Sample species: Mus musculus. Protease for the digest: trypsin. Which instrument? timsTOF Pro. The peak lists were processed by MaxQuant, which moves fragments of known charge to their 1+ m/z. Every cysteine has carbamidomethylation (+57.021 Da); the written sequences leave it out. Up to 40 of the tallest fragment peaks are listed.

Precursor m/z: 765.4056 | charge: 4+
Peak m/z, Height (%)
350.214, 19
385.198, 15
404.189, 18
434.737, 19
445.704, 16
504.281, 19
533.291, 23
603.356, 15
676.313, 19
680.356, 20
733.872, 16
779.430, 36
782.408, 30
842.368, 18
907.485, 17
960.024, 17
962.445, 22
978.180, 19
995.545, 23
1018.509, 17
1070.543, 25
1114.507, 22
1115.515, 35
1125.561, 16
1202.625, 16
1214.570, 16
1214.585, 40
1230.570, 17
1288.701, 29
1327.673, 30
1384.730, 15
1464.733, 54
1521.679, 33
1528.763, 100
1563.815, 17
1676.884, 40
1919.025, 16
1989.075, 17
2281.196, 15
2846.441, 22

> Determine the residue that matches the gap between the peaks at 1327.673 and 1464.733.
Peak-to-peak difference 137.060; matches histidine (H), residue mass 137.059.

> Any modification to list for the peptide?
No, nothing to report.

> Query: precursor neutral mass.
3057.593 Da [(m/z − 1.00728) × 4].

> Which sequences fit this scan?
1. LVHWCHGAPGVIHVLLQAYQVFKEEK [99%]

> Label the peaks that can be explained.
533.29 [y4]; 680.36 [y5]; 779.43 [y6]; 907.49 [y7]; 1070.54 [y8]; 2846.44 [y24]; 350.21 [b3]; 445.70 [b7(2+)]; 1115.52 [b10]; 1214.59 [b11]; 1327.67 [b12]; 1464.73 [b13]; 1563.82 [b14]; 782.41 [b14(2+)]; 1676.88 [b15]; 1989.08 [b18]; 504.28 [int. VFKE]; 603.36 [int. PGVIHV]

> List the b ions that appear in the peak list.
b3, b7, b10, b11, b12, b13, b14, b15 and b18.

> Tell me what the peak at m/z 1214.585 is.
The m/z 1214.585 peak is b11, meaning the first 11 residues (LVHWCHGAPGV), charge 1+.

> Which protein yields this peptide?
LanC-like protein 2 (Lancl2, Q9JJK2), residues 317 to 342.

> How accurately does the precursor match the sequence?
Theoretical m/z 765.4076; mass error -2.6 ppm.